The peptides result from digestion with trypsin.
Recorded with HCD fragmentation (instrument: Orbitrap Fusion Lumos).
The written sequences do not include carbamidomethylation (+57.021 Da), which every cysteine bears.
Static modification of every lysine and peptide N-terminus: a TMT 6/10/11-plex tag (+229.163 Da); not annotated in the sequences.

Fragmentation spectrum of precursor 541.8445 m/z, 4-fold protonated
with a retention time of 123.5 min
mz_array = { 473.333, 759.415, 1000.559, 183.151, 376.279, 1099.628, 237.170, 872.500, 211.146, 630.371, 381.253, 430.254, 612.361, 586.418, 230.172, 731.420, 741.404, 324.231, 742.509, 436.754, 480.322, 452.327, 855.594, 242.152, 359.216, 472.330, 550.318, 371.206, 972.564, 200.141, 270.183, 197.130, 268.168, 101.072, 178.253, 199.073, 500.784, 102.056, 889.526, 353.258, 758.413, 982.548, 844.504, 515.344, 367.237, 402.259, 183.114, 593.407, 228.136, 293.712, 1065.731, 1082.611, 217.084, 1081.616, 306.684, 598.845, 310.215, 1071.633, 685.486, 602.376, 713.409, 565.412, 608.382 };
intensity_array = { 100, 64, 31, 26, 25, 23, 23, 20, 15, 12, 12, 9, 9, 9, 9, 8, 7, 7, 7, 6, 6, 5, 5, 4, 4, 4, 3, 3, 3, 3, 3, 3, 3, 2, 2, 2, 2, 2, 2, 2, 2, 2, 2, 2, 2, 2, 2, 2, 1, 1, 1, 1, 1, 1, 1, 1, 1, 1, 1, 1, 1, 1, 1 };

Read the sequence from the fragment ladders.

The uncharged mass of the precursor at m/z 541.8445 (4+) is 2163.349 Da.

y ladder (C-terminus first), start = water + proton (19.018):
y1 376.279: +357.261 = K(+229.16)
y2 473.333: +97.054 = P
y3 586.418: +113.085 = L/I
y4 685.486: +99.068 = V
y5 742.509: +57.023 = G
y6 855.594: +113.085 = L/I
y8 1065.731: +210.137 = maybe L/I + P; order not shown
MH+ - last y ion: 1098.63 = a gap (residues unknown)

Series: b; read from: N-terminus; start: a proton (1.007):
b1 359.216: +358.209 = E with the terminal +229.16
b2 430.254: +71.038 = A
b4 630.371: +200.117 = maybe L/I + S, or T + V; order not shown
b5 759.415: +129.044 = E
b6 872.500: +113.085 = L/I
b7 1000.559: +128.059 = Q
b8 1099.628: +99.069 = V

Result: EA<200.117>ELQV<210.137>LGVLPK, incomplete where a mass is shown. Each L may be isoleucine.

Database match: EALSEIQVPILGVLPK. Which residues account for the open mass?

- LS: calculated 200.116, observed 200.117
- PI: calculated 210.137, observed 210.137
Whole peptide: calculated 2163.328 Da, measured 2163.349.

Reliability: almost certain
Fragment assignments: y2 473.333, b5 759.415, b7 1000.559, internal PI-CO 183.151, y1 376.279, b8 1099.628, y2^2 237.170, b6 872.500, internal PI 211.146, b4 630.371, internal PILG 381.253, b2 430.254, b4-H2O 612.361, y3 586.418, intact tag 230.172, a5 731.420, b5-H2O 741.404, internal PIL 324.231, y5 742.509, internal PILGV 480.322, y6 855.594, internal IQ 242.152, b1 359.216, a7 972.564, internal QV-CO 200.141, internal LGV 270.183, internal VP 197.130, imm. Q 101.072, internal SE-H2O 199.073, imm. E 102.056, b7-H2O 982.548, a6 844.504, a3 515.344, internal GVLP 367.237, a2 402.259, internal PILGVL 593.407, internal QV 228.136, y3^2 293.712, y8 1065.731, b8-NH3 1082.611, internal SE 217.084, b8-H2O 1081.616, internal VPI 310.215, a8 1071.633, y4 685.486, a4 602.376